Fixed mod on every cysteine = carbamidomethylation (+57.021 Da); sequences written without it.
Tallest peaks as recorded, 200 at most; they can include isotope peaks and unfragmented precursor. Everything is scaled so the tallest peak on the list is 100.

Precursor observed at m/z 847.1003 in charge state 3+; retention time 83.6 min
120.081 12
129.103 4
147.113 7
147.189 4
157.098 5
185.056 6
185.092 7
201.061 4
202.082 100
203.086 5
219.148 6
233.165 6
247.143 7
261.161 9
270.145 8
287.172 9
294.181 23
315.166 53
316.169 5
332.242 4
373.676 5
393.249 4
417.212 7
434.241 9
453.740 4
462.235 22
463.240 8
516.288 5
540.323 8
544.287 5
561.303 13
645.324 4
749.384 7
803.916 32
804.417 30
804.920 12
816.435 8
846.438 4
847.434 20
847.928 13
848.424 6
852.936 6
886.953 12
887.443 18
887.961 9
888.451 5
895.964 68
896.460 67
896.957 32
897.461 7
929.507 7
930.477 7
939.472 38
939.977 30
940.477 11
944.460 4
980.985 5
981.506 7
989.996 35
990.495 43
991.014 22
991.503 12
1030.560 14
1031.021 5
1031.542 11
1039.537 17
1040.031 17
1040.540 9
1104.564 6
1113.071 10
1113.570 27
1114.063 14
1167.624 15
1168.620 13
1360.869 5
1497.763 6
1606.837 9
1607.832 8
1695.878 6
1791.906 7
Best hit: SNIFVTSPSPDNLHTLFEFVFK
Probability: 99%
Formula: C120H175N27O34
Theoretical neutral mass: 2538.2795 Da
Intensity explained: 81%
Cleavages seen: 15 of 21
Protein: RNA cytidine acetyltransferase (NAT10, Q9H0A0)
Protein's organism: Homo sapiens
Annotated peaks: 147.113 (y1) | 294.181 (y2) | 393.249 (y3) | 540.323 (y4) | 816.435 (y6) | 929.507 (y7) | 1030.560 (y8) | 1167.624 (y9) | 1606.837 (y13) | 803.916 (y13++) | 895.964 (y15++) | 939.472 (y16++) | 989.996 (y17++) | 1039.537 (y18++) | 1113.071 (y19++) | 202.082 (b2) | 315.166 (b3) | 462.235 (b4) | 561.303 (b5) | 749.384 (b7) | 129.103 (y1-H2O) | 886.953 (y15-H2O++) | 887.443 (y15-NH3++) | 930.477 (y16-H2O++) | 980.985 (y17-H2O++) | 1031.021 (y18-NH3++) | 1104.564 (y19-NH3++) | 185.056 (b2-NH3) | 544.287 (b5-NH3) | 645.324 (b6-NH3) | 287.172 (a3) | 434.241 (a4) | 157.098 (SP-CO internal) | 185.092 (SP internal) | 219.148 (FV-CO internal) | 233.165 (IF-CO internal) | 247.143 (FV internal) | 261.161 (IF internal) | 120.081 (Imm-F) | 203.086 (b2 13C) | 316.169 (b3 13C) | 463.240 (b4 13C) | 804.417 (y13++ 13C) | 804.920 (y13++ 13C2) | 896.460 (y15++ 13C) | 896.957 (y15++ 13C2) | 897.461 (y15++ 13C3) | 939.977 (y16++ 13C) | 940.477 (y16++ 13C2) | 990.495 (y17++ 13C) | 1040.031 (y18++ 13C) | 1040.540 (y18++ 13C2) | 1168.620 (y9 13C) | 1607.832 (y13 13C)

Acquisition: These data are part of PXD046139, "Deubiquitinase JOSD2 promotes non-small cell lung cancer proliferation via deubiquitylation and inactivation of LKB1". The biological source of the sample is Homo sapiens. The study asks how the deubiquitinase JOSD2 promotes non-small cell lung cancer growth, and it identifies LKB1 as a substrate whose kinase activity JOSD2 suppresses. Recorded for this sample: material: cell lysate affinity pull-down. The digesting enzyme was trypsin. The fragmentation method was HCD, and the measurements were made on Q Exactive Plus.